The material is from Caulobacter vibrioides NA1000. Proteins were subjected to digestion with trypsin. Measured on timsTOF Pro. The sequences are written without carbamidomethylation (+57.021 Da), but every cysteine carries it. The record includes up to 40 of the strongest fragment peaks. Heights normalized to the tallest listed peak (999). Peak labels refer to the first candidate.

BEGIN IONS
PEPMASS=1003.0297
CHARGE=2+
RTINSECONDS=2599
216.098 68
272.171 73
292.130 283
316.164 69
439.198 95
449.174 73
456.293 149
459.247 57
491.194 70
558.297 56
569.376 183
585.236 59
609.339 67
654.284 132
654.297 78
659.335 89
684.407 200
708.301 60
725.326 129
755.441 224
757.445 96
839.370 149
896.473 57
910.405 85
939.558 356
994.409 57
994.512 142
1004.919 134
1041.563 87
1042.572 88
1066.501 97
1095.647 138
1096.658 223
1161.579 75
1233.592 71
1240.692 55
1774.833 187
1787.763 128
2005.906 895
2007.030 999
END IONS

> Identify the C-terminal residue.
Arginine, written R.

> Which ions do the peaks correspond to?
{"y2 +PR": 272.17, "y4 +AL": 456.29, "y5 +I": 569.38, "y6 +D": 684.41, "y7 +A": 755.44, "y9 +AL": 939.56, "y11 +GV": 1095.65, "b2 +YQ": 292.13, "b3 +F": 439.20, "b5 +SQ": 654.28, "b6 +A": 725.33, "b7 +N": 839.37, "b8 +A": 910.41, "b10 +GV": 1066.50, "b6-NH3": 708.30, "b12-NH3": 1233.59, "p-NH3^2+": 994.51, "internal SQ": 216.10}

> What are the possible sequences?
YQFSQANAGVALADIALPR 99%

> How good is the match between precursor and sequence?
A theoretical m/z of 1003.0287 puts the error at +1.0 ppm.

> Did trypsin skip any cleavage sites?
None present.